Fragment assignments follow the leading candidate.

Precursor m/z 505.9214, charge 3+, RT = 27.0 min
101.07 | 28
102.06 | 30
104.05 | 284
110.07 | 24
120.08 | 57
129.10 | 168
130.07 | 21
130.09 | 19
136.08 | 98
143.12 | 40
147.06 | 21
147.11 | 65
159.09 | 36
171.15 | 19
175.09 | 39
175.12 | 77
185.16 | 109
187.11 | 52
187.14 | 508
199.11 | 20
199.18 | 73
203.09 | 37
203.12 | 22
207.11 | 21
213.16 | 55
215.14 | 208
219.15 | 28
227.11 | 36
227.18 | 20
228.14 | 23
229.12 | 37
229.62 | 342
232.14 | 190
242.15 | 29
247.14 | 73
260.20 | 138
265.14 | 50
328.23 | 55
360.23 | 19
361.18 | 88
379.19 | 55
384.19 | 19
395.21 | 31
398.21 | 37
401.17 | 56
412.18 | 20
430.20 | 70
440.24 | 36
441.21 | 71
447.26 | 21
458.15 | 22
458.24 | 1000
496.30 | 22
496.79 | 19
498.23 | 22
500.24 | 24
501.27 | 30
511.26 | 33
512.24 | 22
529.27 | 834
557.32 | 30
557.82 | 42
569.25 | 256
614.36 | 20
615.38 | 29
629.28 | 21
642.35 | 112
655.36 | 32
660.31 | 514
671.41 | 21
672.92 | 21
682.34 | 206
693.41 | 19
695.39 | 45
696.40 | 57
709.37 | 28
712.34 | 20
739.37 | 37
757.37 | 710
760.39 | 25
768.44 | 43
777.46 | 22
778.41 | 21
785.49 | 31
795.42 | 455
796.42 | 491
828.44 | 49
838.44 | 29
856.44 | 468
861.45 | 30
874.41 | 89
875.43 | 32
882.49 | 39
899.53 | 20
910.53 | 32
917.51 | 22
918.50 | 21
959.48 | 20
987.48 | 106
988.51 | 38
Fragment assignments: y1 +R (175.12), y2 +G (232.14), y3 +E (361.18), y4 +P (458.24), y4 2+ (229.62), y6 +MA (660.31), y8 +DV (874.41), b4 (430.20), b6 +VL (642.35), b7 +D (757.37), b7 2+ (379.19), b8 +V (856.44), b9 +M (987.48), y4-NH3 (441.21), y5-H2O (511.26), b4-H2O (412.18), b8-H2O (838.44), a8 (828.44), a9 (959.48), int. VL-CO (185.16), int. VL (213.16), int. LD (229.12), int. EGDV (401.17), immonium E (102.06), immonium M (104.05)
Peptide candidates:
- KEGDVLDVMAPEGR: 99%
Modified residues: none | Calculated monoisotopic mass: 1514.7399 Da | Error: +1.6 ppm | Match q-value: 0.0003 | Neutral mass: 1514.742 Da | Order taken from the database: K1-D4, V5-L6

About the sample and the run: Species listed for the study: Cellulophaga lytica and Pseudosulfitobacter pseudonitzschiae. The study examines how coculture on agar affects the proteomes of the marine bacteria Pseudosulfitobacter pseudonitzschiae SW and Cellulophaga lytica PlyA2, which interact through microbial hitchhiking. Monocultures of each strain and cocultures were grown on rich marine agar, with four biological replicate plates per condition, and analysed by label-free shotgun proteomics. Conditions of this sample: material: cells from agar colonies; medium: RMAR agar (1.2% agar). Protein cleavage by trypsin. Peptides were fragmented with HCD and the spectra were recorded on Orbitrap Exploris 480.